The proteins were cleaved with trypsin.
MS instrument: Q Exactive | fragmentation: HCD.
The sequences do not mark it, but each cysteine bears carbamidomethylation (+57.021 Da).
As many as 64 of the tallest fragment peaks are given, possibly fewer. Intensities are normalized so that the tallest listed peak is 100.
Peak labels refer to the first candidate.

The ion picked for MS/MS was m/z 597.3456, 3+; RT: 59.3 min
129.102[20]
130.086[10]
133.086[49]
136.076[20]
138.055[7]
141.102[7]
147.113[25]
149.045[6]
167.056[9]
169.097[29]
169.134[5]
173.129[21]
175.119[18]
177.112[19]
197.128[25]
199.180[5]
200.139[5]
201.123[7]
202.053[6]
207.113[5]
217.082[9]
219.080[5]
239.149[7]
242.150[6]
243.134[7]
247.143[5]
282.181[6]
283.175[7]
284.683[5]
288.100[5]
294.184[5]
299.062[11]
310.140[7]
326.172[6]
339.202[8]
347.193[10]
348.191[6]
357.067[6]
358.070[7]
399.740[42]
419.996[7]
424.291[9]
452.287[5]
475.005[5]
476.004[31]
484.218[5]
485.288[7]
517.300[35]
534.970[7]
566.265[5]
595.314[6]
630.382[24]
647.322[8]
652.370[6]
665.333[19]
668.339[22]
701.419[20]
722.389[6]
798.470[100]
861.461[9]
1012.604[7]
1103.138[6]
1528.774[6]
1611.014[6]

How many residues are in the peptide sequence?
Number of residues: 17.

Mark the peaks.
y1 +K 147.113
y3 +AE 347.193
y5 +GL 517.300
y6 +I 630.382
y7 +A 701.419
y8 +P 798.470
y8²⁺ 399.740
y10 +TL 1012.604
b2 +AM[Oxidation] 219.080
b5 +SLF 566.265
b6 +V 665.333
y1-H2O 129.102
y1-NH3 130.086
b3-H2O 288.100
b6-H2O 647.322
b8-H2O 861.461
internal AIG 242.150
internal LPA 282.181
internal PAIG 339.202
internal SLF 348.191
internal PAIGL 452.287

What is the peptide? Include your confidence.
AM[Oxidation]SLFVLTLPAIGLAEK (confidence 99%)

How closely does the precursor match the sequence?
The m/z calculates to 597.3426, so the error is +5.0 ppm.